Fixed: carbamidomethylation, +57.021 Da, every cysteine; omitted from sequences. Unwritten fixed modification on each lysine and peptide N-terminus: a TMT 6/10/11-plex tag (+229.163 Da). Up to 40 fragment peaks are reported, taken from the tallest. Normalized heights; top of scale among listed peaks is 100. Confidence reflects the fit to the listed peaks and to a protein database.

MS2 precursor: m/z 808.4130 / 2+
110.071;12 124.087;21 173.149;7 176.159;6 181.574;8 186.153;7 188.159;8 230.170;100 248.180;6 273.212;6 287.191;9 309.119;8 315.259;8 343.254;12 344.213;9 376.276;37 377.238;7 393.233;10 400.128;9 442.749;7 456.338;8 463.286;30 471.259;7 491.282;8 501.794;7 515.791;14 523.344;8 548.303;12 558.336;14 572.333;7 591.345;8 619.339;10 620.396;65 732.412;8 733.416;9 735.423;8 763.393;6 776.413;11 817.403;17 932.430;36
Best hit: GGFGAM(ox)DDPFK
Est. probability: 99%
Other candidates: none in contention
PTMs: oxidation on M6
Chemical formula: C67[13C]8H112N14[15N]2O21S
Error: -0.2 ppm
Bonds covered: 9 of 10
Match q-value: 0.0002
Protein match: Epidermal growth factor receptor substrate 15-like 1 (Eps15l1, Q60902)
Residues: 590-600
Observed mass: 1614.811 Da
Residues the ladder does not order: M6-D7
Peaks accounted for: 230.17 [tag ion]; 287.19 [b1]; 344.21 [b2]; 376.28 [y1]; 463.29 [a3]; 491.28 [b3]; 523.34 [y2]; 548.30 [b4]; 591.35 [a5]; 619.34 [b5]; 620.40 [y3]; 735.42 [y4]; 776.41 [precursor-CH4SO(2+)]; 817.40 [b7-CH4SO]; 932.43 [b8-CH4SO]

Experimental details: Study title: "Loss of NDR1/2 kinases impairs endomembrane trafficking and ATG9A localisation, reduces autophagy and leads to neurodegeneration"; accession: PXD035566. Organism: Mus musculus. The study asks how loss of the kinases NDR1 and NDR2 in neurons affects brain proteostasis, endocytosis and autophagy. Hippocampi from five neuron-specific Ndr1/2 double knockout mice and five control littermates at postnatal day 20 were TMT 10-plex labelled and analysed for total proteome and phosphoproteome. Only two runs are deposited: one high-pH fraction of the total proteome acquired with two fragmentation methods. Sample conditions: strain: C57BL/6J background; material: hippocampus; time: postnatal day 20; extract: total proteome (phospho-enrichment flow-through), high-pH reversed-phase fraction; tmt mix: 5 control and 5 Ndr1/2 double knockout hippocampi; fraction: high-pH fraction 4. Proteolysis: trypsin. Instrument and fragmentation method: Orbitrap Eclipse, HCD.